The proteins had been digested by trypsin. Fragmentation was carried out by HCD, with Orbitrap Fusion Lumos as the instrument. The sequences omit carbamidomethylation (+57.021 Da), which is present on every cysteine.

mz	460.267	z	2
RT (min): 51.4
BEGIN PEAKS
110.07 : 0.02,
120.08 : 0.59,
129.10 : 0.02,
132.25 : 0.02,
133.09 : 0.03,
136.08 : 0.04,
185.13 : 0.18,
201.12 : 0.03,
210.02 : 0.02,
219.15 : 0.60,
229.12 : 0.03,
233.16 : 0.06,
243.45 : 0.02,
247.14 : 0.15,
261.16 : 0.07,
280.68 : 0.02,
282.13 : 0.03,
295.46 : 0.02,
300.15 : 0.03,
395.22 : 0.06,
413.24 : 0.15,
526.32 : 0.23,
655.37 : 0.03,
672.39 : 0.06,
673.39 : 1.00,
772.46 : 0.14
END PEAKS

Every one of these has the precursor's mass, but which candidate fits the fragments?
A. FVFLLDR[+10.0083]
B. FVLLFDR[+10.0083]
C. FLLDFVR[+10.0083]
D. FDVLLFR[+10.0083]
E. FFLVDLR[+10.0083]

FVFLLDR[+10.0083], listed as A. Totals of matched b and y ions: 7 for A, 5 for B, 3 for C, 2 for D and 3 for E.

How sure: 0.99
Explained peaks:
- y1, 185.13
- y2, 300.15
- y3, 413.24
- y4, 526.32
- y5, 673.39
- y6, 772.46
- b2, 247.14
- a2, 219.15
- int(LD-CO), 201.12
- int(LD), 229.12
- int(FL-CO), 233.16
- int(FL), 261.16
- immonium F, 120.08